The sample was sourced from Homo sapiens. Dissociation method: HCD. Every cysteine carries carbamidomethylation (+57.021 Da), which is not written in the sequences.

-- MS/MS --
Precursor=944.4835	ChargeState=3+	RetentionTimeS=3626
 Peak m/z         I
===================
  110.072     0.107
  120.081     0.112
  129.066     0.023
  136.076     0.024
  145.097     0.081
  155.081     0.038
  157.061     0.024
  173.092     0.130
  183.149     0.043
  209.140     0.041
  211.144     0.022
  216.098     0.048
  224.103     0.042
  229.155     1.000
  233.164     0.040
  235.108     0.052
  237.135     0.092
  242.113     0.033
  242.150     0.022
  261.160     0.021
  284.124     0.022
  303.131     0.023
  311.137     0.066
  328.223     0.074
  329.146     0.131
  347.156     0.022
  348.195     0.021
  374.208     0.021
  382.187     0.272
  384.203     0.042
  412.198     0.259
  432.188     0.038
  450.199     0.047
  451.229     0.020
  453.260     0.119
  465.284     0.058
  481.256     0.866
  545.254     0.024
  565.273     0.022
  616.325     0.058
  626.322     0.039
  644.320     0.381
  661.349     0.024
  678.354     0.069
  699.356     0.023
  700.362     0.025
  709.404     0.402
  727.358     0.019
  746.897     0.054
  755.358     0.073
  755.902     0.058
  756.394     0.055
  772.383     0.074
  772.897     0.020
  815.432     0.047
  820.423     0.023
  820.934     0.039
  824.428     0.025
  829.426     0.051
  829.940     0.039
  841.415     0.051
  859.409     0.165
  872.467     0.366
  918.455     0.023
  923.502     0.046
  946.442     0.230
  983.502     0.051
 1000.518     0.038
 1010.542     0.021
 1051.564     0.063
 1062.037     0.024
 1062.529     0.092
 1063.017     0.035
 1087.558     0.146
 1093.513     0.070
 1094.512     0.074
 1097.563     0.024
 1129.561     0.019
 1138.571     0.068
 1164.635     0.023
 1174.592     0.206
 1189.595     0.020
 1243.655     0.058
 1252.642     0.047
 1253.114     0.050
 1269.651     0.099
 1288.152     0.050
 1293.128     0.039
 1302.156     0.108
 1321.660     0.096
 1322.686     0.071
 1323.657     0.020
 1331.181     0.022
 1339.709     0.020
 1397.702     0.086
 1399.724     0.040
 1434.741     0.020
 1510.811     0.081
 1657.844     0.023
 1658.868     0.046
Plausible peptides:
1. ATSSPLYLAHEVQLFSSQYPFHVPL (99%)
Calculated monoisotopic mass: 2830.4330 Da
Precursor mass error: -1.5 ppm
Backbone bonds with an ion: 13 of 24
Protein: Lymphotoxin-alpha (LTA, P01374)
Protein positions: 124-148
Observed mass: 2830.429 Da
Identified fragments:
y2+	229.16
int. PFHV	481.26
y6+	709.40
y7+	872.47
int. PFH	382.19
y10+	1174.59
y9+	1087.56
b4-H2O+	329.15
b2+	173.09
F immonium	120.08
b23++	1302.16
H immonium	110.07
b12+	1269.65
y11+	1321.66
int. HV	237.14
b13+	1397.70
a2+	145.10
y3+	328.22
b14++	755.90
y4+	465.28
b14-H2O++	746.90
int. FS	235.11
b15++	829.43
y8-NH3+	983.50
int. SQ	216.10
int. FSSQ	450.20
b8-H2O+	815.43
int. FHV	384.20
int. HV-CO	209.14
int. LF-CO	233.16
b12-H2O++	626.32
b2-H2O+	155.08
y8+	1000.52
b3-H2O+	242.11
Y immonium	136.08
b19++	1062.04
int. YPFH	545.25
b15+	1657.84
int. SSQ	303.13
b15-H2O++	820.42
b13++	699.36
b4+	347.16
int. QL	242.15
y2-H2O+	211.14
int. LF	261.16
int. YLA	348.20
int. PLY	374.21
y13-H2O++	772.90
y12+	1434.74
int. LAHE	451.23
y19-NH3++	1129.56